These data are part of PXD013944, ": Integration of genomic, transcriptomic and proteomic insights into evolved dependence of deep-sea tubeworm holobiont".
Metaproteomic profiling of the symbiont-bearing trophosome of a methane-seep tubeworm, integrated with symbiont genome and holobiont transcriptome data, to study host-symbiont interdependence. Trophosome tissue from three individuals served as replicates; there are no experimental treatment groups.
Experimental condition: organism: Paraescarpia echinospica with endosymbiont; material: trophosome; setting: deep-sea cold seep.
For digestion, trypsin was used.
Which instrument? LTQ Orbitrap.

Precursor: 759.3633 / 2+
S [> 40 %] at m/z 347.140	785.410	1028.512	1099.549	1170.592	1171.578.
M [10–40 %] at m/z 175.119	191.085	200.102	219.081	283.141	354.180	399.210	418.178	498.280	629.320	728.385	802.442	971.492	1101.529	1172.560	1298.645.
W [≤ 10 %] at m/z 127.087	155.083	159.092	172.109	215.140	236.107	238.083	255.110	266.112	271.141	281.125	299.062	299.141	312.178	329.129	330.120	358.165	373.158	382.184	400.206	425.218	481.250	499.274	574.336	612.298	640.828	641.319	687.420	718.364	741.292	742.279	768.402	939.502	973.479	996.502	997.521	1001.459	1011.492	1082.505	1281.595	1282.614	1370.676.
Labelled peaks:
b2-CH4SO	155.08
imm W	159.09
int(AQ-CO)	172.11
y1	175.12
a2	191.09
int(AQ)	200.10
b2	219.08
int(AQA)	271.14
b3-CH4SO	283.14
y2	312.18
b3-H2O	329.13
b3	347.14
b4-CH4SO	354.18
y3-NH3	382.18
y3	399.21
b4	418.18
b5-CH4SO	425.22
y4-NH3	481.25
y4	498.28
y5-NH3	612.30
y5	629.32
y12-NH3²⁺	641.32
y6	728.39
y7	785.41
y8	971.49
y9-NH3	1011.49
y9	1028.51
y10	1099.55
y11	1170.59
y12	1298.65
Candidates:
* M[+15.9949]AQAAGWGVMVSHR via the M+1 peak (very strong, 99%)
PTMs: oxidation on M1 | Bond coverage: 12 of 13 | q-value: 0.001